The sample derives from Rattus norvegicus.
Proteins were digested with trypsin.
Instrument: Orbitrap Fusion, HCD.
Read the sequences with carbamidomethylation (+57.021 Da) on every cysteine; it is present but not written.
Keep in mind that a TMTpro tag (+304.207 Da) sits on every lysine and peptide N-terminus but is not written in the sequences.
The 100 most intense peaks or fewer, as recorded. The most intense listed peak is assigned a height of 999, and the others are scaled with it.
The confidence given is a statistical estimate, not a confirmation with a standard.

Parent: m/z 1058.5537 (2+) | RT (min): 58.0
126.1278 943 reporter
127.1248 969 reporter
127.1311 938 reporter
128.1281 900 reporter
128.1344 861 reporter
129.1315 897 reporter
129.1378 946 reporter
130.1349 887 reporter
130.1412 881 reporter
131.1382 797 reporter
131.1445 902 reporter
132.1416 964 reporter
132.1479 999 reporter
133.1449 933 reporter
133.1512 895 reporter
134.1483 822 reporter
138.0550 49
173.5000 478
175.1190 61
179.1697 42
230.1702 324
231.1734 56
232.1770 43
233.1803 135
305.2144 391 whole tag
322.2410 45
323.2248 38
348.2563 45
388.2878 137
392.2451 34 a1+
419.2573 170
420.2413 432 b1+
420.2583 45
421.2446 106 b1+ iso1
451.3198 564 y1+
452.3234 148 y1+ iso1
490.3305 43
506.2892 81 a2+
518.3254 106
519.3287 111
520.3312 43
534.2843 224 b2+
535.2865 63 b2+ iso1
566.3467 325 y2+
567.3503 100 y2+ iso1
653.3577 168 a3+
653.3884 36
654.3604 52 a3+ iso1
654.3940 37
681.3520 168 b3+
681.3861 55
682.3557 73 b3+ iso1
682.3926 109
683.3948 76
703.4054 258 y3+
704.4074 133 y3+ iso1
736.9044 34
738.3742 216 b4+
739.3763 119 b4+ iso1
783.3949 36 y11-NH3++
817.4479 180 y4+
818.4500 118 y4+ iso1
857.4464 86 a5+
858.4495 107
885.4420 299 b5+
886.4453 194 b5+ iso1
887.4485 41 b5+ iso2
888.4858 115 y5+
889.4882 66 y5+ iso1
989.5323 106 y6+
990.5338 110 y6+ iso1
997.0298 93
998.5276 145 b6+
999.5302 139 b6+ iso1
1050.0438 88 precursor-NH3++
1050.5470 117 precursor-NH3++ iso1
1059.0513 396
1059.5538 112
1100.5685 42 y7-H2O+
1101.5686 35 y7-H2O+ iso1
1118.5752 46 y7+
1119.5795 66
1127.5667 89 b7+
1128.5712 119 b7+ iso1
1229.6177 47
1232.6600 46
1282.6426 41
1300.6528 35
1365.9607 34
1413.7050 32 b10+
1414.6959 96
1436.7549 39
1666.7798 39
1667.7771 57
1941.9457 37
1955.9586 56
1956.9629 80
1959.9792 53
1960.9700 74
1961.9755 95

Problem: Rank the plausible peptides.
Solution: DNFGFIETANHDK (confident)

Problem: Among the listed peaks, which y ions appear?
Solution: y1, y2, y3, y4, y5, y6 and y7.

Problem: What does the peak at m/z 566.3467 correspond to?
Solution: The ion y2+ accounts for m/z 566.3467: the last 2 residues (DK), charge 1+.

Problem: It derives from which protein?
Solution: Cold shock domain-containing protein E1 (Csde1, P18395), residues 528 to 540 (not unique: other genes encoding it, 1).